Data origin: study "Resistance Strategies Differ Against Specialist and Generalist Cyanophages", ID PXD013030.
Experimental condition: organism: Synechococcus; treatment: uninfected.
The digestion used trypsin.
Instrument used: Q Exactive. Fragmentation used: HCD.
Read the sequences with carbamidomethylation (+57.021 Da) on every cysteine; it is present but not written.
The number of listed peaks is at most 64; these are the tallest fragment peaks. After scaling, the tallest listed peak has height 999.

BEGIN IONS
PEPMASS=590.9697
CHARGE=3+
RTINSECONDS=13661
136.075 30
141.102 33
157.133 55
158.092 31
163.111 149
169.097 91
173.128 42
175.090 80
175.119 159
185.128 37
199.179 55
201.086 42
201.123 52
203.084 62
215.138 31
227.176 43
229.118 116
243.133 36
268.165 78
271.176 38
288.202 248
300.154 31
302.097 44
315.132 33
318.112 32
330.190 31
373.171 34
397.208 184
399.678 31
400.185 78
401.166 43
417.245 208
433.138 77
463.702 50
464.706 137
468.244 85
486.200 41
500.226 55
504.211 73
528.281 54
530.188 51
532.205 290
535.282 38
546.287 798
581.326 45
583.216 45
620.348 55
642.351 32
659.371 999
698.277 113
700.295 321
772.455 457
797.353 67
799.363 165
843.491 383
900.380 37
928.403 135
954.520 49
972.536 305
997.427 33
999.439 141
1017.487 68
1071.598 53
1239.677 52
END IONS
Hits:
1) MADDVPAVEALLEELR, 99%
PTMs: none; Formula: C76H127N19O27S; Calculated mass: 1769.8870 Da; Error: +0.2 ppm; Share of listed intensity explained: 84%; Measured neutral mass: 1769.887 Da
Labelled peaks:
141.102 int. PA-CO
157.133 int. AL-CO
158.092 y1-NH3
169.097 int. PA
175.090 a2
175.119 y1
185.128 int. AL
199.179 int. LL-CO
201.086 int. EA
201.123 int. VE-CO
203.084 b2
215.138 int. LE-CO
227.176 int. LL
229.118 int. VE
243.133 int. LE
268.165 int. VPA
271.176 y2-NH3
288.202 y2
300.154 int. AVE
302.097 int. ADD
318.112 b3
330.190 y5^2
397.208 int. PAVE
401.166 int. ADDV
417.245 y3
433.138 b4
468.244 int. PAVEA
504.211 a5
528.281 y4-H2O
532.205 b5
546.287 y4
581.326 int. PAVEAL
620.348 y11^2
659.371 y5
700.295 b7
772.455 y6
799.363 b8
843.491 y7
928.403 b9
954.520 y8-H2O
972.536 y8
999.439 b10
1071.598 y9